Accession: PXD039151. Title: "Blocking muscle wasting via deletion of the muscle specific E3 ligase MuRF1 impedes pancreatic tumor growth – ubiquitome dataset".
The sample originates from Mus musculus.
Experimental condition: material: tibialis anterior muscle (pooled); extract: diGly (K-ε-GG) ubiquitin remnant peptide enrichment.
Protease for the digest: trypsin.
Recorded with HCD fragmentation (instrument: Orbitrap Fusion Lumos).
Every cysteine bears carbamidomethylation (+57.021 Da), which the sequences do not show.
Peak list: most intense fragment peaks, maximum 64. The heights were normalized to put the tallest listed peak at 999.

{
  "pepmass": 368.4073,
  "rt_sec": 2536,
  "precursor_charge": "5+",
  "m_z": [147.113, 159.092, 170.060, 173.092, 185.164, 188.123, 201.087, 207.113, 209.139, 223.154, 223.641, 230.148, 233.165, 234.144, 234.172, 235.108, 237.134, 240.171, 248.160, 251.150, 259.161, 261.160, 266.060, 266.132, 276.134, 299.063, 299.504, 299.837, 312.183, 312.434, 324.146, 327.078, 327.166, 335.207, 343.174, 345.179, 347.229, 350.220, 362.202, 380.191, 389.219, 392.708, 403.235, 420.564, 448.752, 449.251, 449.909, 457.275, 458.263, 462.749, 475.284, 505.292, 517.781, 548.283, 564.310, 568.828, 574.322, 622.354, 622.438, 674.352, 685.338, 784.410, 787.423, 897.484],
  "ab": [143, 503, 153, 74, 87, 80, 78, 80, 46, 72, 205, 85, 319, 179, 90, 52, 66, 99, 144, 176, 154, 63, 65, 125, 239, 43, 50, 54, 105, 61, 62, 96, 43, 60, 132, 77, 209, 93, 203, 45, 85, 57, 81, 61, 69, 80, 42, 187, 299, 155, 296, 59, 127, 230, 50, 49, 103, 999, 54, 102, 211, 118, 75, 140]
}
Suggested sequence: KKYAAELHLVHWNTK (99%)
Chemical formula: C86H132N24O21 | Theoretical neutral mass: 1836.9999 Da | Precursor error: +0.1 ppm | Cleavages seen: 10 of 14 | Residues whose order the peaks leave open: K1-A4, A5-E6
Identified fragments: y1 = 147.113 | immonium W = 159.092 | y3-NH3(2+) = 173.092 | y2-H2O = 230.148 | b2-NH3 = 240.171 | y2 = 248.160 | y4-NH3(2+) = 266.132 | y7(3+) = 299.837 | y5(2+) = 343.174 | y3-NH3 = 345.179 | internal HLV = 350.220 | y3 = 362.202 | internal ELH = 380.191 | y6(2+) = 392.708 | b3-NH3 = 403.235 | y7(2+) = 449.251 | y11(3+) = 449.909 | b8-NH3(2+) = 462.749 | y8(2+) = 517.781 | y4 = 548.283 | b10-NH3(2+) = 568.828 | y9(2+) = 574.322 | y11(2+) = 674.352 | y5 = 685.338 | y6 = 784.410 | b7-NH3 = 787.423 | y7 = 897.484